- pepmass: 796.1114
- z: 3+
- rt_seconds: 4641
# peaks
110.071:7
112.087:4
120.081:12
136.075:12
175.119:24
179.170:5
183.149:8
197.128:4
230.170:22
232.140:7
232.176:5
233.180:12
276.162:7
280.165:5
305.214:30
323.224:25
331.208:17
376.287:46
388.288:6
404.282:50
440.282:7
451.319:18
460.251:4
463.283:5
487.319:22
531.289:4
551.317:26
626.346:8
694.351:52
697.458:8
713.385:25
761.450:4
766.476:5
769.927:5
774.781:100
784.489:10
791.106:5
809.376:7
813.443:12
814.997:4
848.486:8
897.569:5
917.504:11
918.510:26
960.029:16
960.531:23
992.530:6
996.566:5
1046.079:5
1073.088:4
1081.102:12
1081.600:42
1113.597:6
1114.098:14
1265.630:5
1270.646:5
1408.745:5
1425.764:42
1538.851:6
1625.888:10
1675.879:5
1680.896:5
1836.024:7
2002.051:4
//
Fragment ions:
112.087,immonium R-NH3
136.075,immonium Y
175.119,y1
232.140,y2
305.214,whole tag
331.208,y3
376.287,a1
404.282,b1
460.251,y4
531.289,y5
694.351,y6
713.385,y10^2+
769.927,y11^2+
809.376,y7
1408.745,y10-NH3
1425.764,y10
1538.851,y11
Interpretation: (tmtpro)-VMPICLPSK(tmtpro)DYAEVGR - very high
Mods: a TMTpro tag on the N-terminus and a TMTpro tag on K9
Share of listed intensity explained: 37%
Bond coverage: 10 of 15
Taxon: Homo sapiens
Precursor neutral mass: 2385.312 Da
Order taken from the database: M2-C5, P7-K9

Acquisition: Species: Homo sapiens. Digestion: trypsin. Fragmentation by HCD; spectra measured on Orbitrap Exploris 480.